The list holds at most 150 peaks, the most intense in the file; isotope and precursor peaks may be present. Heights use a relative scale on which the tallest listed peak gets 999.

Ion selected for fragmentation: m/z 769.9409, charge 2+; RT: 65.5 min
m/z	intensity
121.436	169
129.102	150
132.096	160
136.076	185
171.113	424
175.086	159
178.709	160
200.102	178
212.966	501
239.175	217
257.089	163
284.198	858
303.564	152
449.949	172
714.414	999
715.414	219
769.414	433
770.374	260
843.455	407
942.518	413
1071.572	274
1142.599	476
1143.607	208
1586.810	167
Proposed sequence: AVLLAEVEPGLTAQK
Confidence in the match: 99%
Next best: none
PTMs: none; Elemental formula: C69H119N17O22; Monoisotopic mass: 1537.8716 Da; Explained intensity: 61%; Backbone bonds with an ion: 7 of 14; From protein: Syndecan-1 (SDC1, Q08DZ5); Position in protein: 103-117; Taxon: Bos taurus; Observed mass: 1537.867 Da; Residues whose order the peaks leave open: A1-V2, P9-K15
Annotated peaks: 129.102 (y1-H2O), 171.113 (b2), 200.102 (AQ internal), 284.198 (b3), 714.414 (y7), 715.414 (y7 isotope), 843.455 (y8), 942.518 (y9), 1071.572 (y10), 1142.599 (y11), 1143.607 (y11 isotope)

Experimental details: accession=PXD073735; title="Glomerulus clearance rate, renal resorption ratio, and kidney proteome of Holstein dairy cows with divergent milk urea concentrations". Sampled organism(s): Bos taurus. Experimental condition: strain: German Holstein; material: kidney cortex and medulla; medium: total mixed ration, 15% crude protein. The sample was digested using trypsin. Instrument of acquisition: Q Exactive HF.